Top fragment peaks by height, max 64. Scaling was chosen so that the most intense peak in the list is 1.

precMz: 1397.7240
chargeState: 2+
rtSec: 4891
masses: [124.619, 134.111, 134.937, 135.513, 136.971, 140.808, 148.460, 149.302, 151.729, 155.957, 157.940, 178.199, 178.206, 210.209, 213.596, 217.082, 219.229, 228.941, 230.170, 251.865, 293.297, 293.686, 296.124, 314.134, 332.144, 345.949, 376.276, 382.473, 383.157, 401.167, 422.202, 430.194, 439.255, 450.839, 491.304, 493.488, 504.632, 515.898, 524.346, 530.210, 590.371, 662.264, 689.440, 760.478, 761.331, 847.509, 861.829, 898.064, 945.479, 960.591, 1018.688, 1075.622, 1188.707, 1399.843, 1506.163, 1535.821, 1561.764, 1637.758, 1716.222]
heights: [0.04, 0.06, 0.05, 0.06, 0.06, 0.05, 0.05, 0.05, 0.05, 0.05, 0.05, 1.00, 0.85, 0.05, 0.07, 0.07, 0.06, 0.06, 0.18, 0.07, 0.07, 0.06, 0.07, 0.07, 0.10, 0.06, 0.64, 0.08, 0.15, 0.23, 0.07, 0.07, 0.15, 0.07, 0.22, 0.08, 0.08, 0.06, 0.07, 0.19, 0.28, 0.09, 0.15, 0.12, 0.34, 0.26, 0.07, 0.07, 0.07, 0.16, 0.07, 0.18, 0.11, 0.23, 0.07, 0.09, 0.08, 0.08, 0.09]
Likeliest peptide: (+42.01)-TSTSENVLFGM(+15.99)GNPLLDISAVVDK(+229.16) (near certain)
Calculated mass: 2793.4309 Da
Matched intensity: 43%
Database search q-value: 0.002
Protein match: Isoform 2 of Adenosine kinase (Adk, P55264-2)
Residues: 2-25
Fragment ions:
230.170  whole tag
314.134  b3-H2O
332.144  b3
376.276  y1
401.167  b4-H2O
430.194  int SENV
439.255  int PLLD
491.304  y2
530.210  b5-H2O
590.371  y3
662.264  b6
689.440  y4
760.478  y5
761.331  b7
847.509  y6
960.591  y7
1075.622  y8
1188.707  y9

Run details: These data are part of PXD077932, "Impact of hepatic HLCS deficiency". This sample is of Mus musculus origin. Sample conditions: run type: fraction series; material: liver; genotype: Hlcs floxed; time: 24 h fasted; tmt mix: eGFP-injected control and iCre-injected Hlcs liver knockout; fraction: 5. Digestion: trypsin. The mass spectrometer used was Orbitrap Fusion Lumos, with HCD as the fragmentation method.